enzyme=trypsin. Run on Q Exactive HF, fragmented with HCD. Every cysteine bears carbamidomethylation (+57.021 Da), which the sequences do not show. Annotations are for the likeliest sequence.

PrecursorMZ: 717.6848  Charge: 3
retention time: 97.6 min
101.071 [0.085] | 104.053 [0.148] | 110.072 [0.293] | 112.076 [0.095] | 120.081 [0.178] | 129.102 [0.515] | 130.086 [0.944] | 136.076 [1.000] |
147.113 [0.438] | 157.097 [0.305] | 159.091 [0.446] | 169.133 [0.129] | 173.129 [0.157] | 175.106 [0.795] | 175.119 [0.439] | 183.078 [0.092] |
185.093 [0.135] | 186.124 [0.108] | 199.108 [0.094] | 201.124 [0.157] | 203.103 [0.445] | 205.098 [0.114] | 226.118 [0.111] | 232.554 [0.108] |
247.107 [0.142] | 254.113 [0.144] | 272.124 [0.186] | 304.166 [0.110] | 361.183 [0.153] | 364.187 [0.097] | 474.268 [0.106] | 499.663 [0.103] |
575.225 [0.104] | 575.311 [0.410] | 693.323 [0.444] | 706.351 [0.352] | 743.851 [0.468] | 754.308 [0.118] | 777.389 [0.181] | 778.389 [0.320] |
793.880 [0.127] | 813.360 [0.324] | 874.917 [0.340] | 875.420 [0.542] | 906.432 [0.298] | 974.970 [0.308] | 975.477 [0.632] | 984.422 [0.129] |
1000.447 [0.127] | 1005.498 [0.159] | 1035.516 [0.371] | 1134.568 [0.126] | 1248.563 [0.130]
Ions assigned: 175.119 is y1 +R | 361.183 is y3 +AD | 474.268 is y4 +L | 575.311 is y5 +T | 706.351 is y6 +M | 777.389 is y7 +A | 906.432 is y8 +E | 1005.498 is y9 +V | 693.323 is y12++ +HDQ | 743.851 is y13++ +T | 874.917 is y15++ +YV | 974.970 is y17++ +SL | 203.103 is b2 +TT | 185.093 is b2-H2O | 272.124 is b3-H2O | 175.106 is a2 | 173.129 is int SL-CO | 201.124 is int SL | 364.187 is int SLY | 101.071 is Q immonium | 104.053 is M immonium | 110.072 is H immonium | 136.076 is Y immonium | 875.420 is y15++ iso1 | 975.477 is y17++ iso1
Best hit: TTSLYVTHDQVEAMTLADR
Confidence: 0.99
Modifications: none
Molecular formula: C91H147N25O33S
Monoisotopic mass: 2150.0314 Da
Error: +0.6 ppm
Matched intensity: 58%
Cleavages seen: 12 of 18
Precursor neutral mass: 2150.033 Da
Residues the ladder does not order: S3-L4, Y5-V6, H8-Q10, A17-D18